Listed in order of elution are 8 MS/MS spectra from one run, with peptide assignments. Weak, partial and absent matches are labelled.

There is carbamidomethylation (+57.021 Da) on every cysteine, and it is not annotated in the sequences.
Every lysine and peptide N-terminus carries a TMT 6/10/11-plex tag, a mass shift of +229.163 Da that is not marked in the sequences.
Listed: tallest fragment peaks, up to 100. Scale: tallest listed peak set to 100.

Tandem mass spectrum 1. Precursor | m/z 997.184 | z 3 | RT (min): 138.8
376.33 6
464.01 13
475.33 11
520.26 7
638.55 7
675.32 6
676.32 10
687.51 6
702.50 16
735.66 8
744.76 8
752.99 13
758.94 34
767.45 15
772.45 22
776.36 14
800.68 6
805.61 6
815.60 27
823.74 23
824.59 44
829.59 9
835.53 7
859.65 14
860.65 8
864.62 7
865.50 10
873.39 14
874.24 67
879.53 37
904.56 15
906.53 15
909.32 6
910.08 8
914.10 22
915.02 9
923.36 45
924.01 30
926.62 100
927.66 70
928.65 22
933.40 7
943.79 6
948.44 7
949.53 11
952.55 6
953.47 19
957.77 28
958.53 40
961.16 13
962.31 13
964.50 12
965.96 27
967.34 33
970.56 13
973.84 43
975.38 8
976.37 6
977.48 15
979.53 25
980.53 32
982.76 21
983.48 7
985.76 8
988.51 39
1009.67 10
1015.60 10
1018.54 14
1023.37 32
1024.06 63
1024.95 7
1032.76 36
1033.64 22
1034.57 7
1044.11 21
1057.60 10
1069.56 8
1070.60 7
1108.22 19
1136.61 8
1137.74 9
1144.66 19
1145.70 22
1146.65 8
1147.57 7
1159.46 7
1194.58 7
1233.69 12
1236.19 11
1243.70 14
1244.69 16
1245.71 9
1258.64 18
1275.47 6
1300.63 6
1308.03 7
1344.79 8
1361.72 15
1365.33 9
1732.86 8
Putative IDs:
1. ANVTGYFSPN[+0.9840]DHNVVSMPPAADVK: 65%
2. ANVTGYFSPNDHN[+0.9840]VVSMPPAADVK: 15%
3. ANVTGYFSPNDHNVVSMPPAADVK via the M+1 peak: 10%
Source protein: Rho GTPase-activating protein 32 (ARHGAP32, A7KAX9)
Measured neutral mass: 2988.530 Da
Identified fragments (best match): y(1) 376.33; y(7) 2+ 464.01; y(2) 475.33; b(12) 2+ 767.45; b(13)-H2O 2+ 815.60; b(13) 2+ 824.59; y(6) 829.59; b(6) 835.53; b(14) 2+ 874.24; b(15) 2+ 923.36; y(7) 926.62; y(7) M+1 927.66; y(16) 2+ 961.16; b(7)-H2O 964.50; b(16) 2+ 967.34; b(17) 2+ 1032.76; y(8) 1057.60; b(8) 1069.56; y(9) 1144.66; y(19) 2+ 1159.46; y(10) 1243.70

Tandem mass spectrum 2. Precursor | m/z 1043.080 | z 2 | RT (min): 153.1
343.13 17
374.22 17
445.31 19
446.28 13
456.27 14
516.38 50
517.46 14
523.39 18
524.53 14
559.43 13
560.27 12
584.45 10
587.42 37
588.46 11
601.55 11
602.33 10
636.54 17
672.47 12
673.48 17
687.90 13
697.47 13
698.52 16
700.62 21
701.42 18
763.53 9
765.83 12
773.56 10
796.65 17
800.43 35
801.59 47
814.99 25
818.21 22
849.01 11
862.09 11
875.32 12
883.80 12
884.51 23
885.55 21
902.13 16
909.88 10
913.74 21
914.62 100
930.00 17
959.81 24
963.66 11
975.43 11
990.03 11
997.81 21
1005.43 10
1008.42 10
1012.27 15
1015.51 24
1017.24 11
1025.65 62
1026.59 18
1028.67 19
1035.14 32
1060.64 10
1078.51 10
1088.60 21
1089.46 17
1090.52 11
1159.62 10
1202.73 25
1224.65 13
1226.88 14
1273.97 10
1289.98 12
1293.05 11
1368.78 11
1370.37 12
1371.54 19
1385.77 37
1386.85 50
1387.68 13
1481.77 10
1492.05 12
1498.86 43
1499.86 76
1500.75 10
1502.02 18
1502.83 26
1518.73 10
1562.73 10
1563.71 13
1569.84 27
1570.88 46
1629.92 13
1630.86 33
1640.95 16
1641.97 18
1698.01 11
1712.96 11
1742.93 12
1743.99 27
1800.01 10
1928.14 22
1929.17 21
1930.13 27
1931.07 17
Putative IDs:
1. GSAAALCN[+0.9840]NLSVLQLPAR: 80%
2. GSAAALCNN[+0.9840]LSVLQLPAR: 10%
Source protein: WD repeat-containing protein 54 (WDR54, Q9H977)
Measured neutral mass: 2084.145 Da
Identified fragments (best match): y(3) 343.13; b(2) 374.22; b(3) 445.31; y(4) 456.27; b(4) 516.38; b(4) M+1 517.46; a(5) 559.43; y(5) 584.45; b(5) 587.42; b(5) M+1 588.46; a(6) 672.47; y(6) 697.47; b(6) 700.62; y(7) 796.65; b(8) 975.43; b(10) 1202.73; y(12)-NH3 1368.78; y(12) 1385.77; y(13) 1498.86; y(14) 1569.84; b(14) 1629.92; y(15) 1640.95; y(15) M+1 1641.97; b(15) 1742.93

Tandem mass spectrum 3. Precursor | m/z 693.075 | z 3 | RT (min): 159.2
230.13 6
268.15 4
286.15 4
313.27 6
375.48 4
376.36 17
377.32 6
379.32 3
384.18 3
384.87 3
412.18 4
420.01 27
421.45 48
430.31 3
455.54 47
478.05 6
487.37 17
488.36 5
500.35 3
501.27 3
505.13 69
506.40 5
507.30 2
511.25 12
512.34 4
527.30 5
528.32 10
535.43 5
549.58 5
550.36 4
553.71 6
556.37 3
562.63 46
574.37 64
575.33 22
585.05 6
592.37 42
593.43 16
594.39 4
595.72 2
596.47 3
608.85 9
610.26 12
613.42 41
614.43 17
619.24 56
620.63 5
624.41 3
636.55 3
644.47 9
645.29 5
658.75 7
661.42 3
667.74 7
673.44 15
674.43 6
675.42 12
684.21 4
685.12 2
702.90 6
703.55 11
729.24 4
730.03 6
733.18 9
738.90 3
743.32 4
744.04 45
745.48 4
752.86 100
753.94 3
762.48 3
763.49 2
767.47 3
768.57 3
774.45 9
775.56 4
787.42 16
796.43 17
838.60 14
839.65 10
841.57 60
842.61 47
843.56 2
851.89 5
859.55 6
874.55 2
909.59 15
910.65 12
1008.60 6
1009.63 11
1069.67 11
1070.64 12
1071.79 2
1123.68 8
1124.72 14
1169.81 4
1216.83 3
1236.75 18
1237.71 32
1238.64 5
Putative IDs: unidentified
Measured neutral mass: 2076.203 Da

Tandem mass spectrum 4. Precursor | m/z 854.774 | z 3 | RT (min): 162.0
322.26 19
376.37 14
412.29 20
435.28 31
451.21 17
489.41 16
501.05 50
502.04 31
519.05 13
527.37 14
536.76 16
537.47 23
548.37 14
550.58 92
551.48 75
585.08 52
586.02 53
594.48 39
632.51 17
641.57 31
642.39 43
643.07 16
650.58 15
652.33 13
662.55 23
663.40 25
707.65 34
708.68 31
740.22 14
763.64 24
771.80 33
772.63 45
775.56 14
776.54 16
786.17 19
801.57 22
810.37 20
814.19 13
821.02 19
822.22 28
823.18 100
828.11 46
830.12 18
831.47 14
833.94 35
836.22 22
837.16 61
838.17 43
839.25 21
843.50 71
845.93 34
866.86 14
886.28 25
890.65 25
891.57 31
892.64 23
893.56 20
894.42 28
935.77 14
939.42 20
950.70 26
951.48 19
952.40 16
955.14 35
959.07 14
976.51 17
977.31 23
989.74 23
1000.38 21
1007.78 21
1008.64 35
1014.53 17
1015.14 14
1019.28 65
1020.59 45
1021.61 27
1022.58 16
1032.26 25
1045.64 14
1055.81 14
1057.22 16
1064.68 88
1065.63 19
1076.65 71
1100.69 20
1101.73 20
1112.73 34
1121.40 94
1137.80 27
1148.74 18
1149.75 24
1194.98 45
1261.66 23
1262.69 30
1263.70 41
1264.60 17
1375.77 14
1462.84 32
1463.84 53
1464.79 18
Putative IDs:
1. GHLDSM[+15.9949]NVSLNQEDLN[+0.9840]LLFR via the M+1 peak: 50%
2. GHLDSM[+15.9949]NVSLNQEDLNLLFR via the M+2 peak: 15%
3. GHLDSM[+15.9949]N[+0.9840]VSLNQEDLNLLFR via the M+1 peak: 10%
4. GHLDSM[+15.9949]NVSLNQ[+0.9840]EDLNLLFR via the M+1 peak: 5%
Source protein: Intermembrane lipid transfer protein VPS13C (VPS13C, Q709C8)
Measured neutral mass: 2561.300 Da (M+1 peak)
Identified fragments (best match): y(2) 322.26; y(3) 435.28; b(7) 2+ 501.05; b(3) 537.47; y(4) 548.37; b(8) 2+ 550.58; b(10) 2+ 650.58; b(4) 652.33; y(5) 663.40; b(11) 2+ 707.65; b(12) 2+ 771.80; y(6) 776.54; b(13) 2+ 836.22; b(6) 886.28; y(7) 891.57; b(7) 1000.38; b(16) 2+ 1007.78; y(8) 1020.59; y(8) M+1 1021.61; y(9) 1148.74; y(10) 1262.69; y(11) 1375.77; y(12) 1462.84

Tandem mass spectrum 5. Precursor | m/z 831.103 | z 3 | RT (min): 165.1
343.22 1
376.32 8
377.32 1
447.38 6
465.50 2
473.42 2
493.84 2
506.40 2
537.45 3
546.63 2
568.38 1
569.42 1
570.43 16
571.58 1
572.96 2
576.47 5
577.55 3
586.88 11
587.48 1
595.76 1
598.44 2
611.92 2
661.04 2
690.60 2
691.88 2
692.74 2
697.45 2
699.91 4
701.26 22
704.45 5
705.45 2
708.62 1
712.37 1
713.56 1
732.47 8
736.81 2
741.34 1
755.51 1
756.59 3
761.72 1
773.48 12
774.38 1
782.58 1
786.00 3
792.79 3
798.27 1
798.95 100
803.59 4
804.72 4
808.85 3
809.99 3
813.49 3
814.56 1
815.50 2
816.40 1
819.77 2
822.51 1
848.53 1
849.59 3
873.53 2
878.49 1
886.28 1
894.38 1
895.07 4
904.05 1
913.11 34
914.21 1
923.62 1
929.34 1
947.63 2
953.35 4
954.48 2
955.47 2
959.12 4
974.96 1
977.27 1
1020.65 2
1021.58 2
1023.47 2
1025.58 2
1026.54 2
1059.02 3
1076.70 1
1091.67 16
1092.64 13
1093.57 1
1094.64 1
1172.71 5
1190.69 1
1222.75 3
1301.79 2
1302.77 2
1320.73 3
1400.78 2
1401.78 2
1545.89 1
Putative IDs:
1. ALALN[+0.9840]CFAPINDQEGAEAK: 98%
Modified residues: deamidation on N5
Source protein: E3 ubiquitin-protein ligase UHRF1 (UHRF1, Q96T88)
Measured neutral mass: 2490.287 Da
Identified fragments: y(1) 376.32; y(1) M+1 377.32; y(2) 447.38; a(4) 570.43; y(3) 576.47; y(9)-H2O 2+ 586.88; y(11) 2+ 701.26; y(5) 704.45; y(5) M+1 705.45; y(15) 2+ 947.63; b(7) 1020.65; b(8) 1091.67; b(8) M+1 1092.64; y(9)-H2O 1172.71

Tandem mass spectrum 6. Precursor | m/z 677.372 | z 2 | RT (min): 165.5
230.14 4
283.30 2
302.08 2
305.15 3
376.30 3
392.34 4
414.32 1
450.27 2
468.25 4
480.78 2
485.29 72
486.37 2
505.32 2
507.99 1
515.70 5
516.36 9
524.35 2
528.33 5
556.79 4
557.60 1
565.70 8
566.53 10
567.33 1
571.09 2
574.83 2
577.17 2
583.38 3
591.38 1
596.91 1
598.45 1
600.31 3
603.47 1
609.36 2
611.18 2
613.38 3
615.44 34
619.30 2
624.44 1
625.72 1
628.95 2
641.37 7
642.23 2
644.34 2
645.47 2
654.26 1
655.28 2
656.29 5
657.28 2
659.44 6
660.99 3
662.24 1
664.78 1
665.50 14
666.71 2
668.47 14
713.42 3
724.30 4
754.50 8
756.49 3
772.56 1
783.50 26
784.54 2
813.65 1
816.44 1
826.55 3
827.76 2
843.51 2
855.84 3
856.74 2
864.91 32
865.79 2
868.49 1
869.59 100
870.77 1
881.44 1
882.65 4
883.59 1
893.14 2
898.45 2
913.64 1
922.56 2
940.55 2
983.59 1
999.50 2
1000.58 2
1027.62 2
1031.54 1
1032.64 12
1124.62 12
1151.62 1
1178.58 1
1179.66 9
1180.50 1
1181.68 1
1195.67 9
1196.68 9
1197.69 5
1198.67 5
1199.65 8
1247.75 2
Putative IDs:
1. PSNILDYFR: 99%
Modified residues: only the fixed ones
Source protein: ATPase family AAA domain-containing protein 5 (ATAD5, Q96QE3)
Measured neutral mass: 1352.729 Da
Identified fragments: y(2)-NH3 305.15; y(3)-NH3 468.25; y(3) 485.29; y(3) M+1 486.37; b(3) 528.33; y(4)-NH3 583.38; y(4) 600.31; a(4) 613.38; b(4) 641.37; b(4) M+1 642.23; precursor-H2O 2+ 668.47; y(5) 713.42; b(5) 754.50; y(6) 826.55; b(6) 869.59; b(6) M+1 870.77; y(7) 940.55; y(8) 1027.62; b(7) 1032.64; b(8) 1179.66; b(8) M+1 1180.50

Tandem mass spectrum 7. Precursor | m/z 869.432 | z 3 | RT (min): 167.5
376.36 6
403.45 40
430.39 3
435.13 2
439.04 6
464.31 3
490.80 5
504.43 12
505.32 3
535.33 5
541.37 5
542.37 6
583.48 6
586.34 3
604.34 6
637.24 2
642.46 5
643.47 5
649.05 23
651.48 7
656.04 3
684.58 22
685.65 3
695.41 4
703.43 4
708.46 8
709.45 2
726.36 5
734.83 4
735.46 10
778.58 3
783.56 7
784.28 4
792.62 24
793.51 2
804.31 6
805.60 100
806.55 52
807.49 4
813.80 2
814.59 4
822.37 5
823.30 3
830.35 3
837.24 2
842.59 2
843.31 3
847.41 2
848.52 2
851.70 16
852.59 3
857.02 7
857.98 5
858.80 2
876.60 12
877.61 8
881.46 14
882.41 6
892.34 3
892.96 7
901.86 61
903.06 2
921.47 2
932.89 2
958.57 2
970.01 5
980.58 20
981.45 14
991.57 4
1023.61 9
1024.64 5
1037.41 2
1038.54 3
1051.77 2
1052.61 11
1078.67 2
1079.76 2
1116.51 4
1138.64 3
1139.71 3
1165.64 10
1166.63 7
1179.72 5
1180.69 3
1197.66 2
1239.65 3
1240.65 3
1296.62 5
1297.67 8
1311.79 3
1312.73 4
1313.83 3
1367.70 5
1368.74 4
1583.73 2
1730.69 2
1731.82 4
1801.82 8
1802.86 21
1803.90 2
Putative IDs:
1. YAACN[+0.9840]AVGQMATDFAPGFQK: 98%
Modified residues: deamidation on N5
Source protein: Importin-5 (IPO5, O00410)
Measured neutral mass: 2605.274 Da
Identified fragments: y(1) 376.36; y(5) 2+ 403.45; b(2) 464.31; y(2) 504.43; y(2) M+1 505.32; b(3) 535.33; b(10) 2+ 649.05; y(3) 651.48; y(10) 2+ 656.04; b(11) 2+ 684.58; b(4) 695.41; y(4) 708.46; y(4) M+1 709.45; b(13) 2+ 792.62; y(5) 805.60; y(5) M+1 806.55; y(6) 876.60; y(6) M+1 877.61; b(6) 881.46; b(6) M+1 882.41; b(15) 2+ 901.86; b(7) 980.58; b(7) M+1 981.45; y(7) 1023.61; y(7) M+1 1024.64; y(8) 1138.64; b(9) 1165.64; b(9) M+1 1166.63; y(9) 1239.65; b(10) 1296.62; b(11) 1367.70; b(11) M+1 1368.74; b(13) 1583.73; b(15) 1801.82

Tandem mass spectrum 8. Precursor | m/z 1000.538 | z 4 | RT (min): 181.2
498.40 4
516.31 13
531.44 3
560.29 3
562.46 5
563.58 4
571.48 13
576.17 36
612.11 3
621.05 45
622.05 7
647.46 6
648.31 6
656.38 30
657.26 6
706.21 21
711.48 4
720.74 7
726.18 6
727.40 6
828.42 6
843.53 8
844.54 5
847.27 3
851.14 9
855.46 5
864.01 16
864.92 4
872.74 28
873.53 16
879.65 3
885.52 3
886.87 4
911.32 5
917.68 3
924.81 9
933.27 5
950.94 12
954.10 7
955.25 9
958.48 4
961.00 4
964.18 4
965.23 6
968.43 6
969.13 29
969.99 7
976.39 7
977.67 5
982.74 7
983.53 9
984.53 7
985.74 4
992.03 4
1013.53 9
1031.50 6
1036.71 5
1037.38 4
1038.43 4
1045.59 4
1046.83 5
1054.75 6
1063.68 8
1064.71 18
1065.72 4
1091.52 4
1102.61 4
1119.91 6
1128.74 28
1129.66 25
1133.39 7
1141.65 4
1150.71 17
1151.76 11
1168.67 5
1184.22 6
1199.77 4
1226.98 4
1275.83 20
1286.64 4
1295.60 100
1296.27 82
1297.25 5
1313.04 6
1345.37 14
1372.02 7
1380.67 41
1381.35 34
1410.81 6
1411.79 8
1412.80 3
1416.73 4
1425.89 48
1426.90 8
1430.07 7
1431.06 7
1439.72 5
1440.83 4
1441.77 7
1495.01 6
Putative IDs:
1. QGTPNTGQQVAVPDLAHQPSPPVN[+0.9840]GQPPLGSLQALVR: 35%
2. QGTPNTGQQVAVPDLAHQPSPPVNGQPPLGSLQ[+0.9840]ALVR: 10%
Measured neutral mass: 3998.123 Da
Identified fragments (best match): b(3) 516.31; b(9) 2+ 571.48; y(11) 2+ 576.17; b(10) 2+ 621.05; b(11) 2+ 656.38; b(5) 727.40; b(6) 828.42; y(8) 843.53; y(8) M+1 844.54; y(25) 3+ 864.01; y(17) 2+ 872.74; b(7) 885.52; b(8) 1013.53; b(20) 2+ 1128.74; b(9) 1141.65; y(11) 1150.71; y(11) M+1 1151.76; y(25) 2+ 1295.60; y(27) 2+ 1380.67; b(12) 1410.81

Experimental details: Sample: Homo sapiens. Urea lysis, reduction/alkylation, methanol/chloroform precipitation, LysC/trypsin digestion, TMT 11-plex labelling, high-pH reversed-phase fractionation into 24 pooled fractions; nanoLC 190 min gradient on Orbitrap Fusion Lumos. Conditions of this sample: run type: fraction series; strain: Jurkat; material: cells; health: T-cell acute lymphoblastic leukemia cell line; time: 4 hours; tmt channels: vehicle (DMSO) x3, ALV1 1 µM, ALV2 1 µM; fraction: 15. The proteins underwent trypsin digestion. The spectra come from Orbitrap Fusion Lumos, and fragmentation was by CID. Low-resolution MS/MS; allow 0.5 m/z on fragment masses.